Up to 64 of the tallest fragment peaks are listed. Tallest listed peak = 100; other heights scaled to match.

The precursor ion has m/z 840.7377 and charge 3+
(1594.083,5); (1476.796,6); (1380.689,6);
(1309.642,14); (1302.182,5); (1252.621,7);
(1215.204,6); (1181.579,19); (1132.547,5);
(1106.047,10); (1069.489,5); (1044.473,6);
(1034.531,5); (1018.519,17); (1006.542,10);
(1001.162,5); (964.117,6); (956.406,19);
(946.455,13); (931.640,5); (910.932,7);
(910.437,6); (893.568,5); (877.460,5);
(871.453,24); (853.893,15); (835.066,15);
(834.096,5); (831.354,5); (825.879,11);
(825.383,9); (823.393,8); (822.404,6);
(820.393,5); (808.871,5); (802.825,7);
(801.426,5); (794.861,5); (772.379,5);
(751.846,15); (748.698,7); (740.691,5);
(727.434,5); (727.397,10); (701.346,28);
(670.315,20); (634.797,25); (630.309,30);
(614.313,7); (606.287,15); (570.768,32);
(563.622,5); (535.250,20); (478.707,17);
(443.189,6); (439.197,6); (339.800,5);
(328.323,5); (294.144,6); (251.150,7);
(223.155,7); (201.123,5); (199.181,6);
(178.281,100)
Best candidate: HNVMNAM(ox)AAIAAGAYFGIAPEDAAK (prob. 0.55); or HNVM(ox)NAMAAIAAGAYFGIAPEDAAK (prob. 0.40)
Protein's organism: Bacillus subtilis
Ion assignments for the leading candidate: 570.768 b11^2, 630.309 y6, 701.346 y7, 634.797 b13^2, 871.453 y9, 670.315 b14^2, 535.250 b10^2, 1181.579 y11, 956.406 b9, 478.707 b9^2, 1018.519 y10, 751.846 b15^2, 853.893 b17^2, 835.066 parent-NH3^3, 606.287 b12^2, 1309.642 y13, 825.879 b16^2 M+1, 825.383 b16^2, 910.932 b18^2 M+1, 1252.621 y12, 443.189 b8^2, 439.197 internal GAYF, 1380.689 y14, 910.437 b18^2, 1069.489 b10, 201.123 y2-NH3

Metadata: The sample derives from Bacillus subtilis subsp. subtilis str. 168. The sample: strain: 168; material: cells, soluble proteome; treatment: in-cell crosslinking with DSSO; extract: crosslinked peptides enriched by cation exchange and size exclusion chromatography. Proteolysis: trypsin. The instrument in this experiment was Orbitrap Fusion Lumos.